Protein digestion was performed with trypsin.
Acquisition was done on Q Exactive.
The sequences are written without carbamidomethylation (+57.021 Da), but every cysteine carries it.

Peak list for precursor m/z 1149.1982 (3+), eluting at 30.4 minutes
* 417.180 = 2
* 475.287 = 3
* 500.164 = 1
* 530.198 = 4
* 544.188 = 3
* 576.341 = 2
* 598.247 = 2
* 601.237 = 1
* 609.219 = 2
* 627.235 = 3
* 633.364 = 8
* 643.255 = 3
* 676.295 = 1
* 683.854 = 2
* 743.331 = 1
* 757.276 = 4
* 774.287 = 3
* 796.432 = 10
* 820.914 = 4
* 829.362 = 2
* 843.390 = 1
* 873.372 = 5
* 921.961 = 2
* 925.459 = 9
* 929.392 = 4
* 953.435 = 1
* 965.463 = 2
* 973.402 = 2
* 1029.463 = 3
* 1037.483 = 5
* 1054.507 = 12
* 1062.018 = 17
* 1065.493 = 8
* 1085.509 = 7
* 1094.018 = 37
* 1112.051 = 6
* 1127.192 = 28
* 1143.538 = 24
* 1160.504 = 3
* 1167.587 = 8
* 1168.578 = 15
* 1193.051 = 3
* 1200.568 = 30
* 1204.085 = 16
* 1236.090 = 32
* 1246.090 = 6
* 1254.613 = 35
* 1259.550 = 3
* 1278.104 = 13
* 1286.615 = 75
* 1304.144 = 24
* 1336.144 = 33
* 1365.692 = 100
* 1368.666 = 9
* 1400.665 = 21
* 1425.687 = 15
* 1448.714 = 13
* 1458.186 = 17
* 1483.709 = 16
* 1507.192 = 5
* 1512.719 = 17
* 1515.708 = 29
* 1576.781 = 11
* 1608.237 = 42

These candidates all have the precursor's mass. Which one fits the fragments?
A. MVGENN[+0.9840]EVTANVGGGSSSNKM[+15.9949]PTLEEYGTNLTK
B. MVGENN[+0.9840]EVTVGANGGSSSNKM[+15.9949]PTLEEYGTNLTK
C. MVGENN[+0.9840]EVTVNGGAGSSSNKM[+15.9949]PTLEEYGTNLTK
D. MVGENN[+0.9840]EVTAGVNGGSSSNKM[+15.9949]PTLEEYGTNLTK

Select A (MVGENN[+0.9840]EVTANVGGGSSSNKM[+15.9949]PTLEEYGTNLTK). b and y ions matched to peaks: 23 for A, 18 for B, 17 for C and 19 for D.

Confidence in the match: strong
Alternatives: MVGEN[+0.9840]NEVTANVGGGSSSNKM[+15.9949]PTLEEYGTNLTK, very weak
Fragment assignments (first sequence): {"417.18": "b4", "475.29": "y4", "576.34": "y5", "633.36": "y6", "757.28": "b7-H2O", "796.43": "y7", "820.91": "y14 2+", "925.46": "y8", "1037.48": "y9-NH3", "1054.51": "y9", "1062.02": "y21-CH4SO 2+", "1065.49": "y20 2+", "1085.51": "y21-NH3 2+", "1094.02": "y21 2+", "1143.54": "y22 2+", "1160.50": "b11", "1167.59": "y10", "1168.58": "y23-CH4SO 2+", "1200.57": "y23 2+", "1204.09": "y24-CH4SO 2+", "1236.09": "y24 2+", "1254.61": "y25-CH4SO 2+", "1259.55": "b12", "1278.10": "y25-NH3 2+", "1286.62": "y25 2+", "1304.14": "y26-CH4SO 2+", "1336.14": "y26 2+", "1365.69": "y12", "1368.67": "y27-CH4SO 2+", "1400.67": "y27 2+", "1458.19": "y28 2+", "1512.72": "y13", "1608.24": "y31 2+"}